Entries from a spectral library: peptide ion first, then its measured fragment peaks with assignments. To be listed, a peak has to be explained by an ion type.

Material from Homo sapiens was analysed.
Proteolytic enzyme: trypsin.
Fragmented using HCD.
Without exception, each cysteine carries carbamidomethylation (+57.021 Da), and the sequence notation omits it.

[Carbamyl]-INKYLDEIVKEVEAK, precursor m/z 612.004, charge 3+
102.055	5	imm. E
129.102	100	a1
130.086	12	y1-NH3
136.076	6	imm. Y
147.113	18	y1
157.097	13	b1
200.139	6	y2-H2O
201.123	4	y2-NH3
218.150	46	y2
228.171	4	int. VK
243.145	13	a2
329.182	4	y3-H2O
347.192	6	y3
352.203	6	y6(2+)
358.160	6	int. LDE
401.736	8	y7(2+)
406.208	5	int. NKY
446.261	8	y4
458.279	7	y8(2+)
486.255	6	int. KEVE
513.794	4	y9-H2O(2+)
519.292	5	int. NKYL
521.224	4	int. YLDE
521.959	5	y13(3+)
522.800	9	y9(2+)
557.292	7	y5-H2O
559.973	13	y14(3+)
562.299	5	b4
575.303	17	y5
580.314	6	y10(2+)
606.328	7	precursor-NH3(3+)
606.662	9	precursor-NH3(3+)+i
636.856	19	y11(2+)
703.398	35	y6
718.387	44	y12(2+)
782.435	29	y13(2+)
790.409	6	b6
802.467	27	y7
830.943	5	y14-NH3(2+)
839.456	21	y14(2+)
902.430	4	b7-NH3
915.552	7	y8
919.452	6	b7
1159.621	9	y10
1272.705	5	y11
Confidence in the match: 0.99

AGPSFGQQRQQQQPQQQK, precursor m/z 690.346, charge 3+
101.071	18	a2
127.086	14	int. GP-CO
129.065	11	b2
129.102	16	y1-H2O
147.114	11	y1
155.081	11	int. GP
157.097	22	int. PS-CO
167.081	7	int. PS-H2O
185.092	27	int. PS
224.103	10	int. GPS-H2O
226.119	21	b3
242.114	18	int. GPS
275.173	12	y2
285.157	11	a4
295.140	10	b4-H2O
313.153	14	b4
314.150	10	int. GQQ
386.205	7	y3-NH3
403.236	15	y3
442.214	20	b5-H2O
628.339	60	y5
647.661	95	y16(3+)
648.854	13	y10(2+)
657.330	13	b12(2+)
712.882	13	y11(2+)
756.416	7	y6
805.410	99	y13(2+)
878.944	83	y14(2+)
913.958	26	y15-NH3(2+)
922.463	100	y15(2+)
962.496	13	y16-NH3(2+)
Confidence in the match: 0.99